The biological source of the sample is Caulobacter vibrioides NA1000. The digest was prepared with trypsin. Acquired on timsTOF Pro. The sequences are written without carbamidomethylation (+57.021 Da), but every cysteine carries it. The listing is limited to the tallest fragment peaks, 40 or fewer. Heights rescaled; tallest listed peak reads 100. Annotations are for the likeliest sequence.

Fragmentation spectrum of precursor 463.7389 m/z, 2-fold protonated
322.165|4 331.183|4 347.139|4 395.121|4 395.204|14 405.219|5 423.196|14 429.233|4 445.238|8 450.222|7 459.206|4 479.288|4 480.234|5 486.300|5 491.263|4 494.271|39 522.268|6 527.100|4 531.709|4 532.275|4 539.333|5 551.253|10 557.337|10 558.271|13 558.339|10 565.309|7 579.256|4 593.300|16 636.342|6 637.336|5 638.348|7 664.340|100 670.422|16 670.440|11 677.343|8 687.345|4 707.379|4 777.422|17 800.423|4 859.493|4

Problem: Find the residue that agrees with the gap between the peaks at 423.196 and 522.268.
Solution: Observed difference: 99.072. Matching residue: valine (V). Residue mass: 99.068.

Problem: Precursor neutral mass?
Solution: That works out to 925.463 Da: (m/z − 1.00728) × 2.

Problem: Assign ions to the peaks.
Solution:
405.22  y4
423.20  b4
522.27  b5
593.30  b6
664.34  b7
777.42  b8
395.20  a4
494.27  a5
565.31  a6
636.34  a7

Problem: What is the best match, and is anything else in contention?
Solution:
1) LGDHVAAIM [very strong]